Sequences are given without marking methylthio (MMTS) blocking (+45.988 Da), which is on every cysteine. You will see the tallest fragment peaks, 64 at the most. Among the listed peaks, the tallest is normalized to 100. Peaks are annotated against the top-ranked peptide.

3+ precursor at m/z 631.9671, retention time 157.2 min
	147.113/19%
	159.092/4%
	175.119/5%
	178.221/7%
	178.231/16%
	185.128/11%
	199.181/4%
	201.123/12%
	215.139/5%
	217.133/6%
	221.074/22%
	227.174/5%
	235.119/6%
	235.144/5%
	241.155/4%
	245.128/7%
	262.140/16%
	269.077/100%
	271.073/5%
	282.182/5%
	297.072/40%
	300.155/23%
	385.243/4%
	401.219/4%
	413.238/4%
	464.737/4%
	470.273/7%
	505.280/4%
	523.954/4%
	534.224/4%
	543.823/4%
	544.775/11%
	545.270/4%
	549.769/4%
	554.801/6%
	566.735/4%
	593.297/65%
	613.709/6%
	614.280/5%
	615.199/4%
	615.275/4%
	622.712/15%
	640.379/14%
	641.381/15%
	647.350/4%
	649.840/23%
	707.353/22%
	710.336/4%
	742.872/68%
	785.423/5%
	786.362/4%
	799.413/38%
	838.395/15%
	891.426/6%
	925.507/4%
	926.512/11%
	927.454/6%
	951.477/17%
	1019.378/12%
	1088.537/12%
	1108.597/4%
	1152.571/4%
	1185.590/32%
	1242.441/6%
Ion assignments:
y1+: 147.11
int IA: 185.13
int PH: 235.12
y2+: 262.14
a2+: 269.08
b2+: 297.07
int IAD: 300.16
int IADL: 413.24
y9++: 544.78
y10++: 593.30
y11++: 649.84
y12++: 707.35
y6+: 710.34
y13++: 742.87
y14++: 799.41
y7+: 838.40
y8+: 951.48
y9+: 1088.54
y10+: 1185.59
Top hit: CFIADLPHLQDSFVDK (very high)
Elemental formula: C85H128N20O25S2
Theoretical neutral mass: 1892.8801 Da
Matched intensity: 64%
Protein match: Integrator complex subunit 4 (Ints4, Q8CIM8)
Position in protein: 765-780
Taxon: Mus musculus
Precursor neutral mass: 1892.879 Da
Order not shown by the fragments: C1-F2, D11-V14

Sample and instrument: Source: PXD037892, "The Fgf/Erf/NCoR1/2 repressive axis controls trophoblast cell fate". The sample was taken from Mus musculus. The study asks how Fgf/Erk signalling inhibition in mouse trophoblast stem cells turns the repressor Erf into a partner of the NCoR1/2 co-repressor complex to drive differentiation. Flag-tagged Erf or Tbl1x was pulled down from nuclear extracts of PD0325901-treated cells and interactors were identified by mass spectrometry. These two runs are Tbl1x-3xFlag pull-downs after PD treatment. Experimental condition: strain: TSGFP trophoblast stem cell line; material: trophoblast stem cells; genotype: Tbl1x-3xFlag overexpression; treatment: PD0325901; dose: 3 µM; extract: anti-FLAG co-immunoprecipitation of nuclear extract, on-bead digest; method: Orbitrap Fusion Lumos. Proteins were subjected to digestion with trypsin. Precursor fragmentation: HCD.